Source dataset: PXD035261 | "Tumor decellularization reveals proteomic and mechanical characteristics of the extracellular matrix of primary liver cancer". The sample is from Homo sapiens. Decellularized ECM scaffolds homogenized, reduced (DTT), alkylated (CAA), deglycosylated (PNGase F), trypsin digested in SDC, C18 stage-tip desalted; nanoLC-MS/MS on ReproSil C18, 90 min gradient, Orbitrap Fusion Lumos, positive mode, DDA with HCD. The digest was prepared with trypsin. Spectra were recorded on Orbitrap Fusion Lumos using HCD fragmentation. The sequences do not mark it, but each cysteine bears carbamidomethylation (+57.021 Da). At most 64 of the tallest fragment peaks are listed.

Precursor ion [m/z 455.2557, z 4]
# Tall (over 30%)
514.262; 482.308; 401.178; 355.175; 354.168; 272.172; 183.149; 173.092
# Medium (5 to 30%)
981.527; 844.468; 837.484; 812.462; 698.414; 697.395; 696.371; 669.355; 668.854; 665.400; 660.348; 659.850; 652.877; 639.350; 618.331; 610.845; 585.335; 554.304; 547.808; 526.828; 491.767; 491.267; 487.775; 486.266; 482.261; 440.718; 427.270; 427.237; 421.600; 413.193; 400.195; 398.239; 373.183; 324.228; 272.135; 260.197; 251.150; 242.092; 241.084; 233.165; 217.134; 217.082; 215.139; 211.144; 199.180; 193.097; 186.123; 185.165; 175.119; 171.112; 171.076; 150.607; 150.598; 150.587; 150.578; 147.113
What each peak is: 175.119 (y1), 183.149 (internal IP-28), 211.144 (internal IP), 251.150 (internal IH), 272.135 (b2), 272.172 (y2), 324.228 (internal IPL), 373.183 (a3), 401.178 (b3), 482.261 (y8-18(2+)), 482.308 (y4), 486.266 (a4), 487.775 (b8(2+)), 491.267 (y8(2+)), 514.262 (b4), 547.808 (y9(2+)), 618.331 (b10(2+)), 652.877 (y11(2+)), 659.850 (b11-18(2+)), 660.348 (b11-18(2+) 13C), 668.854 (b11(2+)), 669.355 (b11(2+) 13C), 697.395 (y6), 837.484 (b7), 844.468 (y7), 981.527 (y8)
Sequence: RN(deam)EIPLIHFNTPIPR (firm, 99%)
Calculated monoisotopic mass: 1816.9948 Da
Matched intensity: 49%
Bond coverage: 11 of 14
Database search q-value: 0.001
From protein: Fibroblast growth factor 23 (FGF23, Q9GZV9)
Location: 161-175
Taxon: Homo sapiens